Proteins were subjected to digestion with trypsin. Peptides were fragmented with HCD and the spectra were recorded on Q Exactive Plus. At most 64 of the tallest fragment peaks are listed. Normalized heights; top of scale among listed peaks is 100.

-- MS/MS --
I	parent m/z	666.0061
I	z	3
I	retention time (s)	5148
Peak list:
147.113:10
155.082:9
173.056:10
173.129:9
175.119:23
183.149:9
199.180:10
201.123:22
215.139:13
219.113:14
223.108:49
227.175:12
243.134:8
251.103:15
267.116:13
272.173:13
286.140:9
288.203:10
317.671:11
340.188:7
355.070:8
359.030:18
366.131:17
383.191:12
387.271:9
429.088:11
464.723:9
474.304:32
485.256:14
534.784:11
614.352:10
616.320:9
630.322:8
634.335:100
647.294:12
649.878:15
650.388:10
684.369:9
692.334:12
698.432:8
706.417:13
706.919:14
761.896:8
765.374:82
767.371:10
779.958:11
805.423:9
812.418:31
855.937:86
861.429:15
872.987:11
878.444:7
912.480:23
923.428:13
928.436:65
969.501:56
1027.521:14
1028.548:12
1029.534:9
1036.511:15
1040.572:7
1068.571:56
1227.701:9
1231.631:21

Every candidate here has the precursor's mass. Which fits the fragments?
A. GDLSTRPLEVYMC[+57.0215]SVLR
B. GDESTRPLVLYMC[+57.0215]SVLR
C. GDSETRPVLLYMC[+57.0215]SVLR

Option A: GDLSTRPLEVYMC[+57.0215]SVLR. b and y ions matched: 23 for A, 16 for B and 16 for C.

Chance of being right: 99%
Ions assigned:
  173.056 b2
  173.129 internal-LS-CO
  175.119 y1
  201.123 internal-LS
  215.139 internal-LE-CO
  243.134 internal-LE
  286.140 b3
  288.203 y2
  317.671 y5++
  340.188 internal-PLE
  383.191 y6++
  387.271 y3
  464.723 y7++
  474.304 y4
  485.256 b9++
  534.784 b10++
  616.320 b11++
  630.322 b6
  634.335 y5
  761.896 y12++
  765.374 y6
  812.418 y13++
  855.937 y14++
  912.480 y15++
  928.436 y7
  969.501 b9
  1040.572 a10
  1068.571 b10
  1231.631 b11